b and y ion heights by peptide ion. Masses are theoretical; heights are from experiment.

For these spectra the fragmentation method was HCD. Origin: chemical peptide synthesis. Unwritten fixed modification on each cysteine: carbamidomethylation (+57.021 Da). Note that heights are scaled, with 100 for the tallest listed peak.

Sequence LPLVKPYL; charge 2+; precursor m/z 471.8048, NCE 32
829.518  12 (y7)
811.508  1 (b7)
732.465  27 (y6)
619.381  36 (y5)
520.313  23 (y4)
423.297  1 (b4)
415.263  100 (y7^2)
406.257  2 (b7^2)
392.218  57 (y3)
324.228  3 (b3)
295.165  5 (y2)
211.144  38 (b2)
132.102  7 (y1)

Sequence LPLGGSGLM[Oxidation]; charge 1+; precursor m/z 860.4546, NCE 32
747.371  100 (y8)
695.409  59 (b8)
582.325  95 (b7)
537.234  58 (y6)
525.303  29 (b6)
480.212  19 (y5)
438.271  26 (b5)
423.191  27 (y4)
381.250  28 (b4)
336.159  24 (y3)
324.228  17 (b3)
279.137  45 (y2)
211.144  85 (b2)
166.053  89 (y1)

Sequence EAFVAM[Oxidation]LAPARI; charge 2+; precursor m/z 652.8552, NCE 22
1104.623  2 (y10)
957.555  10 (y9)
858.487  40 (y8)
849.417  20 (b8)
787.449  19 (y7)
778.380  11 (b7)
665.296  7 (b6)
640.414  19 (y6)
587.308  7 (b11^2)
552.815  23 (y10^2)
527.330  41 (y5)
518.261  8 (b5)
479.281  7 (y9^2)
456.293  100 (y4)
447.224  14 (b4)
429.747  7 (y8^2)
394.228  2 (y7^2)
359.240  2 (y3)
348.155  27 (b3)
288.203  4 (y2)
201.087  9 (b2)

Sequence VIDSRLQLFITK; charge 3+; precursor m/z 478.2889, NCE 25
667.396  31 (y11^2)
610.854  100 (y10^2)
553.340  15 (y9^2)
248.160  3 (y2)
213.160  6 (b2)
147.113  1 (y1)

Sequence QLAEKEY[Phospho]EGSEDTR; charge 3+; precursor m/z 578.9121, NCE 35
1165.405  5 (y9)
1036.362  5 (y8)
793.332  13 (y7)
664.290  36 (y6)
647.253  16 (y10^2)
607.268  6 (y5)
520.236  6 (y4)
391.194  6 (y3)
276.167  100 (y2)
175.119  12 (y1)

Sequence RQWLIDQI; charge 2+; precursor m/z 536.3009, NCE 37
940.500  20 (b7)
812.441  97 (b6)
697.414  57 (b5)
584.330  100 (b4)
471.246  36 (b3)
285.167  12 (b2)
260.160  5 (y2)
132.102  30 (y1)

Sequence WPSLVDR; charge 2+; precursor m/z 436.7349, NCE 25
686.383  100 (y6)
589.330  38 (y5)
502.298  34 (y4)
389.214  10 (y3)
371.171  1 (b3)
343.695  44 (y6^2)
290.146  4 (y2)
284.139  7 (b2)
175.119  9 (y1)

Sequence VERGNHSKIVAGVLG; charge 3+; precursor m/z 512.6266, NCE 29
780.375  3 (b7)
693.343  5 (b6)
674.378  100 (b13^2)
624.844  43 (b12^2)
596.333  4 (b11^2)
560.815  6 (b10^2)
556.284  1 (b5)
511.281  4 (b9^2)
454.738  2 (b8^2)
189.123  25 (y2)

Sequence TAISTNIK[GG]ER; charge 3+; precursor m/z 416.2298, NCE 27
961.506  34 (y7)
874.474  16 (y6)
773.426  23 (y5)
659.383  20 (y4)
588.299  11 (b6)
573.317  5 (y9^2)
546.299  100 (y3)
537.799  18 (y8^2)
481.257  18 (y7^2)
437.741  6 (y6^2)
387.217  7 (y5^2)
330.195  6 (y4^2)
304.162  39 (y2)
286.176  13 (b3)
175.119  34 (y1)
173.092  39 (b2)